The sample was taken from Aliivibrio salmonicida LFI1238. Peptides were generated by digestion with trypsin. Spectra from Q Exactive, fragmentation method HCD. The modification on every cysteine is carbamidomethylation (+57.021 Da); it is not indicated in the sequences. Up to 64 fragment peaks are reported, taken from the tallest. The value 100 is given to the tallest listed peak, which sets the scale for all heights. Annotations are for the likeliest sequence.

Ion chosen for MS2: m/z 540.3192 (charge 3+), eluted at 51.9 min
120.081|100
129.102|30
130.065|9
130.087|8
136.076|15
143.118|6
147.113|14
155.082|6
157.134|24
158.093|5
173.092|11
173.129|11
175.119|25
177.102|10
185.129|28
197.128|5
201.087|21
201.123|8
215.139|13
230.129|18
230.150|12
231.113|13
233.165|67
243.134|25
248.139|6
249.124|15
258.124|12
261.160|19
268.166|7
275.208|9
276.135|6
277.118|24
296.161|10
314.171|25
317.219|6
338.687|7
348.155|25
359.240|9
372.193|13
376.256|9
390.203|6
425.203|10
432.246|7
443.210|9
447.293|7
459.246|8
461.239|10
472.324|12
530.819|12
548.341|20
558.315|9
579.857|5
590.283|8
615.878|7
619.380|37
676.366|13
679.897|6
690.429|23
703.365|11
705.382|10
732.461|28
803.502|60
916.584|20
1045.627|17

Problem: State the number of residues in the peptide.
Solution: Residue count: 15.

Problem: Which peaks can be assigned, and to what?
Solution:
147.113	y1
275.208	y2
376.256	y3
447.293	y4
548.341	y5
619.380	y6
732.461	y7
803.502	y8
916.584	y9
1045.627	y10
579.857	y11++
679.897	y13++
261.160	b2
390.203	b3
461.239	b4
703.365	b6
129.102	y1-H2O
130.087	y1-NH3
372.193	b3-H2O
233.165	a2
155.082	int(AT-H2O)
157.134	int(AL-CO)
173.092	int(AT)
185.129	int(AL)
201.087	int(EA)
215.139	int(LE-CO)
230.150	int(TK)
243.134	int(LE)
249.124	int(FE-CO)
277.118	int(FE)
296.161	int(EAL-H2O)
314.171	int(EAL)
348.155	int(FEA)
120.081	imm F

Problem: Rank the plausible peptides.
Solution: IFEALEIALATATKK 99%

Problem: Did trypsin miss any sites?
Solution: n = 1; after K14.